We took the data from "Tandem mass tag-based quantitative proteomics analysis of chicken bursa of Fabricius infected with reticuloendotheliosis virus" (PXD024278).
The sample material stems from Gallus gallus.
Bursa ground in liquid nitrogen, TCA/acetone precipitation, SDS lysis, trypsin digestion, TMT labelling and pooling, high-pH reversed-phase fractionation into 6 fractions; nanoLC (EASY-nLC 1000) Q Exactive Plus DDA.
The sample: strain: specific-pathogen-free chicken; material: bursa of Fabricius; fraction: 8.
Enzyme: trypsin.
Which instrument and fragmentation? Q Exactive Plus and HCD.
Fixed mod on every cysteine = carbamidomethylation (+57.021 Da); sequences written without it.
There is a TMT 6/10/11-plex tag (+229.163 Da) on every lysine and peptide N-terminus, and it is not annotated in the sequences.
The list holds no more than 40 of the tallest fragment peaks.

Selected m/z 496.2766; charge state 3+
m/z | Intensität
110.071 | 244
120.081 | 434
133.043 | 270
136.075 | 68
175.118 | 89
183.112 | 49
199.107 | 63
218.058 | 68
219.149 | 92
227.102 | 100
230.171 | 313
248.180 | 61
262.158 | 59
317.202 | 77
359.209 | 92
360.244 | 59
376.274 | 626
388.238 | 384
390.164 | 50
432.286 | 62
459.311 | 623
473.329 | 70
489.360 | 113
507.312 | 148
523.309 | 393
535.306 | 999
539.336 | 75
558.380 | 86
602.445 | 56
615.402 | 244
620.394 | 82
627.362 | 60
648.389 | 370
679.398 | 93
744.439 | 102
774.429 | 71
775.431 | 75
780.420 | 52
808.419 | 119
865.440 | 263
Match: SAFLCGVM[Oxidation]K (99%)
PTMs: oxidation on M8
Formula: C60[13C]8H113N13[15N]2O17S2
Theoretical neutral mass: 1485.8089 Da
Backbone bonds with an ion: 8 of 8
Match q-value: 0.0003
Precursor neutral mass: 1485.808 Da
Order taken from the database: none
Ion assignments:
m/z 120.081: immonium F
m/z 133.043: immonium C(cam)
m/z 218.058: internal CG
m/z 230.171: tag ion
m/z 262.158: y2++
m/z 317.202: b1
m/z 360.244: a2
m/z 376.274: y1
m/z 388.238: b2
m/z 459.311: y2-CH4SO
m/z 507.312: a3
m/z 523.309: y2
m/z 535.306: b3
m/z 558.380: y3-CH4SO
m/z 615.402: y4-CH4SO
m/z 620.394: a4
m/z 648.389: b4
m/z 679.398: y4
m/z 775.431: y5-CH4SO
m/z 780.420: a5
m/z 808.419: b5
m/z 865.440: b6